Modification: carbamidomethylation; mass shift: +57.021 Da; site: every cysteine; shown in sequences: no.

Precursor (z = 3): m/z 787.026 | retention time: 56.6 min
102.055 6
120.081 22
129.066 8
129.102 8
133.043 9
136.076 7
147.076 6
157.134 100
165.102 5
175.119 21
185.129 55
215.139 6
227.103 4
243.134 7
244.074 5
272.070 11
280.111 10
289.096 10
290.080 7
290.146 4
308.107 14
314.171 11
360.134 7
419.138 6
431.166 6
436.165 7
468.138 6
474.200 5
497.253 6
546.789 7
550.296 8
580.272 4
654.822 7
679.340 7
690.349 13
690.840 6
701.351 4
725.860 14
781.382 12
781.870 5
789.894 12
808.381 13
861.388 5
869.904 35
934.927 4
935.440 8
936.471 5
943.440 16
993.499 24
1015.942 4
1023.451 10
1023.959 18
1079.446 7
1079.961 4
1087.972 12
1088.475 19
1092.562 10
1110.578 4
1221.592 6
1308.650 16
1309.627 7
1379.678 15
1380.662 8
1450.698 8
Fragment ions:
175.119	y1 +R
290.146	y2 +D
550.296	y4 +FL
679.340	y5 +E
808.381	y6 +E
936.471	y7 +K
993.499	y8 +G
497.253	y8^2+
1092.562	y9 +V
546.789	y9^2+
1221.592	y10 +E
1308.650	y11 +S
654.822	y11^2+
1379.678	y12 +A
690.349	y12^2+
1450.698	y13 +A
725.860	y13^2+
789.894	y14^2+ +Q
869.904	y15^2+ +C
943.440	y16^2+ +F
1023.451	y17^2+ +C
1087.972	y18^2+ +E
185.129	b2 +AL
314.171	b3 +E
474.200	b4 +C
781.382	y14-NH3^2+
861.388	y15-NH3^2+
934.927	y16-NH3^2+
1079.446	y18-NH3^2+
157.134	a2
215.139	int. LE-CO
243.134	int. LE
272.070	int. EC-H2O
280.111	int. CF-CO
289.096	int. CQ
290.080	int. EC
308.107	int. CF
360.134	int. CQA
436.165	int. FCQ
468.138	int. CFC
102.055	Imm-E
120.081	Imm-F
133.043	Imm-C(cam)
1023.959	y17^2+ iso1
1088.475	y18^2+ iso1
Candidates, best first:
1. ALECFCQAASEVGKEEFLDR (prob. 99%)
Modified residues: only the fixed ones
Calculated monoisotopic mass: 2358.0620 Da
Explained intensity: 85%
Cleavages seen: 17 of 19
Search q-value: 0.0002
From protein: Nuclear pore complex protein Nup160 (Nup160, Q9Z0W3)
Residues: 892-911
Precursor neutral mass: 2358.056 Da
Order not fixed by the main ion series: A1-L2, F17-L18

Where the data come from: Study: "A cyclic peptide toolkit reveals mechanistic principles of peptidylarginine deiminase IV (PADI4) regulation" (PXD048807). The analysed material came from Mus musculus. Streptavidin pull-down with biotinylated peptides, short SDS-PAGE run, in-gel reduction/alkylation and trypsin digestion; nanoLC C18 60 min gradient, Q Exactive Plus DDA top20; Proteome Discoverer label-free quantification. Sample details: strain: E14 mouse embryonic stem cells; material: cell lysate; genotype: stable expression of human PADI4; extract: cyclic peptide pull-down. Enzymatic digestion was performed using trypsin. The spectra were recorded with HCD fragmentation.